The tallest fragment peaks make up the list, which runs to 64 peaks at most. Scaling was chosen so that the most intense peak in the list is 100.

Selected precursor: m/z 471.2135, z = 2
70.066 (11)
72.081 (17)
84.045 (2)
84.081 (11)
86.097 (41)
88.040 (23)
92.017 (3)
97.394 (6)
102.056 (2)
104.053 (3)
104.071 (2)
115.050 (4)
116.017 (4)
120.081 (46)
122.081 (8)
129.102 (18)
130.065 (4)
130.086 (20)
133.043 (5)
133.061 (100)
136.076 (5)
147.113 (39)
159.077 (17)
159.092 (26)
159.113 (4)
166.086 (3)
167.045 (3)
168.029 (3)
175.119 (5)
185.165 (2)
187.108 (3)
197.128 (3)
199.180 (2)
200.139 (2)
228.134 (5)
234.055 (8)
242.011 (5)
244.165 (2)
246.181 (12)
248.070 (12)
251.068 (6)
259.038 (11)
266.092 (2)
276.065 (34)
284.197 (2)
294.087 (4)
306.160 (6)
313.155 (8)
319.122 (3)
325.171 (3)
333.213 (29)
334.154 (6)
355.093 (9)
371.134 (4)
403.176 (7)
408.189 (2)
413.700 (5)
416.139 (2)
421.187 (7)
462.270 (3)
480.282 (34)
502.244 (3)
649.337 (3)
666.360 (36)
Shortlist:
#1 DC(cam)WFSVK, 99%
PTMs: carbamidomethylation on C2
Monoisotopic mass: 940.4113 Da
Intensity explained: 57%
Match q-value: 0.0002
Precursor neutral mass: 940.412 Da
Assignments: 72.081 is immonium V, 84.081 is immonium K-NH3, 88.040 is a_1, 120.081 is immonium F, 129.102 is y_1-H2O, 130.086 is y_1-NH3, 133.043 is immonium C(cam), 147.113 is y_1, 159.092 is immonium W, 159.113 is internal-SV-CO, 187.108 is internal-SV, 246.181 is y_2, 248.070 is a_2, 276.065 is b_2, 306.160 is internal-WF-CO, 325.171 is y_5-NH3++, 333.213 is y_3, 334.154 is internal-WF, 403.176 is internal-WFS-H2O, 413.700 is y_6++, 421.187 is internal-WFS, 462.270 is y_4-H2O, 480.282 is y_4, 649.337 is y_5-NH3, 666.360 is y_5

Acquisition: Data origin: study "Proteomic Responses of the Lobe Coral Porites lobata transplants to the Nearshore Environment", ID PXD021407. Sample species: Porites lobata. The digest was prepared with trypsin. The fragmentation method was HCD, and the measurements were made on Q Exactive.